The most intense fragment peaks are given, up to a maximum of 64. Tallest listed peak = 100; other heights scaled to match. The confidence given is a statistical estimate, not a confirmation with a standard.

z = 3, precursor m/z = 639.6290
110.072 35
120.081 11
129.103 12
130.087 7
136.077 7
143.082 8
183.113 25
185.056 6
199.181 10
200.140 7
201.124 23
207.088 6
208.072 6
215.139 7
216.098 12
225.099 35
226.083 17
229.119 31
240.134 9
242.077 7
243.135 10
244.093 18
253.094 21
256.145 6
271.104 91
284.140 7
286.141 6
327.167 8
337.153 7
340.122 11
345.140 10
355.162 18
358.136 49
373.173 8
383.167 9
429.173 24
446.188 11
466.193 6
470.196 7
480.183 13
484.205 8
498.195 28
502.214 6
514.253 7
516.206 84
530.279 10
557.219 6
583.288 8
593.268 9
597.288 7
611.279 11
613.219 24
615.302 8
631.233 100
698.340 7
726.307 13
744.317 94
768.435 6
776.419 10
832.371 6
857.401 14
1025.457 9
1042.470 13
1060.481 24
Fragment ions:
271.104 y2
358.136 y3
429.173 y4
516.206 y5
631.233 y6
744.317 y7
857.401 y8
229.119 b2
286.141 b3
373.173 b4
615.302 b6
1060.481 b10
253.094 y2-H2O
340.122 y3-H2O
498.195 y5-H2O
613.219 y6-H2O
726.307 y7-H2O
355.162 b4-H2O
597.288 b6-H2O
698.340 b7-H2O
1042.470 b10-H2O
201.124 a2
207.088 int(SH-H2O)
215.139 int(LE-CO)
216.098 int(TN)
225.099 int(SH)
226.083 int(NE-H2O)
243.135 int(LE)
244.093 int(NE)
345.140 int(TNE)
383.167 int(SASH)
446.188 int(ETTN)
110.072 Imm-H
Candidates, best first: {"LDGSLETTNEILDSASHD": "confident, 98%"}
Modifications: none; Source protein: WD repeat domain phosphoinositide-interacting protein 2 (WIPI2, Q9Y4P8); Taxon: Homo sapiens; Residues the ladder does not order: L1-D2, L5-E6, T7-E10, H17-D18

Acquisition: Sample source (organism): Homo sapiens. Fragmentation: HCD.